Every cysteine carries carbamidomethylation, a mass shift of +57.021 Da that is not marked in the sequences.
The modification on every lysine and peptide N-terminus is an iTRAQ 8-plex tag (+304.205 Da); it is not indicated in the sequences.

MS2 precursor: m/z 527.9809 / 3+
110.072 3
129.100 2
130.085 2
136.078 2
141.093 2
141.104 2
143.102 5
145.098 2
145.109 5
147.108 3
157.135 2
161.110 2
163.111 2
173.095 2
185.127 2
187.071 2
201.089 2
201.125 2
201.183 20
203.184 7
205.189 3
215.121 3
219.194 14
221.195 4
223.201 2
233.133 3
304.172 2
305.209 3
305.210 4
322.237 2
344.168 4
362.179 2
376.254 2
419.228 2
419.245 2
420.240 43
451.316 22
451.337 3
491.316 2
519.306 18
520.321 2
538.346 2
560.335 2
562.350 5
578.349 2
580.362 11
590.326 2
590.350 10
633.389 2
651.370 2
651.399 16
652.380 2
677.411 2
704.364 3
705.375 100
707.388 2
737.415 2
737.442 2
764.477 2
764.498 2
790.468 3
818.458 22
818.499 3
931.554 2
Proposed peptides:
1. DVADILAEK (confidence 0.99)
Mass error: -1.7 ppm; Share of listed intensity explained: 65%; Backbone bonds with an ion: 8 of 8; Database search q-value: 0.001; Taxon: Arachis hypogaea; Observed mass: 1580.921 Da
Annotation: 705.375: b4, 420.240: b1, 818.458: b5, 451.316: y1, 519.306: b2, 651.399: y3, 580.362: y2, 590.350: b3, 562.350: a3, 790.468: a5, 187.071: AD internal, 491.316: a2, 633.389: y3-H2O, 185.127: LA internal, 764.477: y4, 201.089: AE internal, 157.135: LA-CO internal, 931.554: b6

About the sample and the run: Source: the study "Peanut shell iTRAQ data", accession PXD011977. Organism: Arachis hypogaea. Sample conditions: run type: fraction series; material: shell; extract: high-pH reversed-phase peptide fraction; itraq channels: mixed treatment conditions. The digestion used trypsin. Measured on TripleTOF 5600.